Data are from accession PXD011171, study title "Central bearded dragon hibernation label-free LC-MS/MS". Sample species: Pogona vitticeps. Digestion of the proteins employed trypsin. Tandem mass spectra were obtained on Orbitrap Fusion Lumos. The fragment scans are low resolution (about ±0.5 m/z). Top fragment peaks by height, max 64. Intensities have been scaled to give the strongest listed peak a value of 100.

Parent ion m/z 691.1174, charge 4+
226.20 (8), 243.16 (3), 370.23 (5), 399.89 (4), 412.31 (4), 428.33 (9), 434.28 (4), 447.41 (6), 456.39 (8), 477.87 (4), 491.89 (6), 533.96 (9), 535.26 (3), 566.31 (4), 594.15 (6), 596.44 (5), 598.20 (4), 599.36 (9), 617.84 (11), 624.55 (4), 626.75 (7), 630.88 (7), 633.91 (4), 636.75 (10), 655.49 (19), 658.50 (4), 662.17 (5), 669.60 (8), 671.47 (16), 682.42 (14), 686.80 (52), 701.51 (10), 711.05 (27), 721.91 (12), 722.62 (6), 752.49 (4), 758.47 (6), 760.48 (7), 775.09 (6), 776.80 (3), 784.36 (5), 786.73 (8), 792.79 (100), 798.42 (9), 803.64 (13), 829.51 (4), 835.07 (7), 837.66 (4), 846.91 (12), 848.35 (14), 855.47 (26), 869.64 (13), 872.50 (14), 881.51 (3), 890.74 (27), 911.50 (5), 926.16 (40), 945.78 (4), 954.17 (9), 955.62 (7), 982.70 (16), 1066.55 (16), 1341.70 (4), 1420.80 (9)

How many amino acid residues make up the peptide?
Peptide length = 28 residues.

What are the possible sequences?
SGNKPDAKIASSGKPEKPNPGPVATGEK, probability 0.99

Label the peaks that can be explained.
434.28: y4, 701.51: y7, 758.47: y8, 855.47: y9, 428.33: y9^2+, 1066.55: y11, 533.96: y11^2+, 1420.80: y14, 775.09: y15^2+, 803.64: y16^2+, 846.91: y17^2+, 890.74: y18^2+, 926.16: y19^2+, 617.84: y19^3+, 655.49: y20^3+, 721.91: y22^3+, 792.79: y24^3+, 599.36: b6, 798.42: b8, 399.89: b8^2+, 911.50: b9, 491.89: b10^2+, 1341.70: b14, 671.47: b14^2+, 784.36: b16^2+, 848.35: b17^2+, 954.17: b19^2+, 636.75: b19^3+, 881.51: y18-H2O^2+, 370.23: b4-NH3, 711.05: y14^2+ or b15-H2O^2+, 982.70: y20^2+ or b10, 686.80: prec-H2O^4+

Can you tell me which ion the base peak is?
For m/z 792.79, the assignment is y24^3+: the last 24 residues (PDAKIASSGKPEKPNPGPVATGEK), charge 3+.

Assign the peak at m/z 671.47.
The peak at m/z 671.47 is the ion b14^2+, which here means the first 14 residues (SGNKPDAKIASSGK), charge 2+.

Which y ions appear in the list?
y4, y7, y8, y9, y11, y14, y15, y16, y17, y18, y19, y20, y22 and y24.

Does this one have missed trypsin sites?
The sequence shows 1: after K8.